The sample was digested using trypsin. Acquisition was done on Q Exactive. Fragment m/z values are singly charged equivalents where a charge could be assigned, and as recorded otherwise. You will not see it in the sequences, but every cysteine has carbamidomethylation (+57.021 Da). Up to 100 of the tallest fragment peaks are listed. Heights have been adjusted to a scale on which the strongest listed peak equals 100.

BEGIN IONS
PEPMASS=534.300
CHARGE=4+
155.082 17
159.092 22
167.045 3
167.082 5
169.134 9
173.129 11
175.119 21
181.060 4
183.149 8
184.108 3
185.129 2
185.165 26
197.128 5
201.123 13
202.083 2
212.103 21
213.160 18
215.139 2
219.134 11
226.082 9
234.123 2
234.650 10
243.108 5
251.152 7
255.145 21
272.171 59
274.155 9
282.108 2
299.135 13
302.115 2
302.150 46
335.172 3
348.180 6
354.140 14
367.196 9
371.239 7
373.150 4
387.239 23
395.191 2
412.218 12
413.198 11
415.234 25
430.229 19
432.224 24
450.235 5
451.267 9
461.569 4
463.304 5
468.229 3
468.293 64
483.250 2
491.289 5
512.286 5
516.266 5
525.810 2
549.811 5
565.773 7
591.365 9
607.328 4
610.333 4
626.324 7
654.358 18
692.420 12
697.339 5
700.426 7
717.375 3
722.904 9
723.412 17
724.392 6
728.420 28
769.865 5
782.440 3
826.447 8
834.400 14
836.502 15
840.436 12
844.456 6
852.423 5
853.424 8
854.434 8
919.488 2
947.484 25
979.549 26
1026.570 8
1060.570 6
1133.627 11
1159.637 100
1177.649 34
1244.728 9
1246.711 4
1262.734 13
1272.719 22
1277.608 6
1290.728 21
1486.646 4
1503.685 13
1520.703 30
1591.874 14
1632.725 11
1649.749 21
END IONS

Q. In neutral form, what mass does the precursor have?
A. Computed: 2133.171 Da. Method: (m/z − 1.00728) × 4.

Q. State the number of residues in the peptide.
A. A total of 20 residues.

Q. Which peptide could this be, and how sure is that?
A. VILHQHPPGPTIPGFLPNSL - 0.99

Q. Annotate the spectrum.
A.
- b11-H2O, 1159.637
- int. PGF, 302.150
- b11, 1177.649
- b6, 728.420
- b9, 979.549
- a2, 185.165
- int. IPGF, 415.234
- b12-H2O, 1272.719
- b12, 1290.728
- y4, 430.229
- b2, 213.160
- b15, 1591.874
- a12, 1262.734
- y2-H2O, 201.123
- int. PNS, 299.135
- y4-H2O, 412.218
- y2, 219.134
- y4-NH3, 413.198
- b5, 591.365
- b14^2, 722.904
- y8-H2O, 826.447
- a6, 700.426
- y8, 844.456
- int. LHQH, 516.266
- int. PPGPT, 450.235
- b4, 463.304
- int. PGFLP, 512.286

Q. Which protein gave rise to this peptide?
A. Failed axon connections homolog (NEMVEDRAFT_v1g98829, A7RZI7), residues 1 to 20.